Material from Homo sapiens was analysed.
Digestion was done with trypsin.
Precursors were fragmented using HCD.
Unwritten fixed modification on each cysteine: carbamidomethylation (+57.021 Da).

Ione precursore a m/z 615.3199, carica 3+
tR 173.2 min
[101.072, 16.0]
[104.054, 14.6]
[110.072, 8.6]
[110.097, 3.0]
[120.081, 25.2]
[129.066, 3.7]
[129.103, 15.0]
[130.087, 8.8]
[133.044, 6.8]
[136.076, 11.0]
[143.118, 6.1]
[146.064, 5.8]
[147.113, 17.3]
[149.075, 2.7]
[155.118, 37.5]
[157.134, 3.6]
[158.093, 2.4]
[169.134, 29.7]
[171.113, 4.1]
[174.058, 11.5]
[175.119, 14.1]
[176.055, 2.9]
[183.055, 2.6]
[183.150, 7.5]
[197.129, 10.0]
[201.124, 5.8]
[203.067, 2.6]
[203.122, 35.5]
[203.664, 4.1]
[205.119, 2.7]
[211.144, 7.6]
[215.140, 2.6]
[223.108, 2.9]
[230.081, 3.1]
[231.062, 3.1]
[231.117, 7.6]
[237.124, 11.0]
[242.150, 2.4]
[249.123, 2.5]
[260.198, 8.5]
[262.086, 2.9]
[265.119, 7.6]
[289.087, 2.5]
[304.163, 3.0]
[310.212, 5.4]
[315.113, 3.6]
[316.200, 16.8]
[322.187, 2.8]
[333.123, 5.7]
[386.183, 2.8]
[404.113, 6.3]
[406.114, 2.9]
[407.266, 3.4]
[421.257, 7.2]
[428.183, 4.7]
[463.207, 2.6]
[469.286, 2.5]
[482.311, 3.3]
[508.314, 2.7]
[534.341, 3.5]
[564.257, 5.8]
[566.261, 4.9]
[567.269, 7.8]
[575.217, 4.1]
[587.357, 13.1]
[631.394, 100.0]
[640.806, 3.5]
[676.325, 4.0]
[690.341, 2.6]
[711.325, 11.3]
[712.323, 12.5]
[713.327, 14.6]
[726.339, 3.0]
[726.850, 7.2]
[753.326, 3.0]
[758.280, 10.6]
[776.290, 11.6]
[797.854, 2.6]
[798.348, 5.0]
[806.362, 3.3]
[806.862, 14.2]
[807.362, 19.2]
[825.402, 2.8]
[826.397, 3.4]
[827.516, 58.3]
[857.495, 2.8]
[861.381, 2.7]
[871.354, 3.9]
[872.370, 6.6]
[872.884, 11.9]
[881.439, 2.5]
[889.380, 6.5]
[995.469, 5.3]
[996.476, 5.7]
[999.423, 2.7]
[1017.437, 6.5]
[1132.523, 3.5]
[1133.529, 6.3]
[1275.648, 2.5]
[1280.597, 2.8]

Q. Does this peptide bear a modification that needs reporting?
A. Yes. Mods: oxidation on M4.

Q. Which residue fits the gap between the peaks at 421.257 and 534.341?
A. The separation is 113.084, consistent with leucine or isoleucine (L/I) at residue mass 113.084.

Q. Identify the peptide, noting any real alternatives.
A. TYYM(ox)SGGLQPVPIVFR
Confidence: confident, 99%

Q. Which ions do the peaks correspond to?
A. 101.072 [imm Q], 104.054 [imm M], 120.081 [imm F], 136.076 [imm Y], 158.093 [y1-NH3], 175.119 [y1], 237.124 [a2], 265.119 [b2], 310.212 [int(VPI)], 316.200 [y5++], 322.187 [y2], 407.266 [int(PVPI)], 421.257 [y3], 428.183 [b3], 534.341 [y4], 575.217 [b4], 631.394 [y5], 758.280 [b7-H2O], 776.290 [b7], 827.516 [y7], 861.381 [a8], 889.380 [b8], 999.423 [b9-H2O], 1017.437 [b9]

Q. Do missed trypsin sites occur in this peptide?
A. None.

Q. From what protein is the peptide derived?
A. Pyruvate dehydrogenase E1 component subunit beta, mitochondrial (PDHB, P11177), residues 130 to 145.

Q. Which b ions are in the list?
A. b2, b3, b4, b7, b8 and b9.

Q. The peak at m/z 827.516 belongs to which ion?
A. The signal at m/z 827.516 corresponds to y7, namely the last 7 residues (PVPIVFR), charge 1+.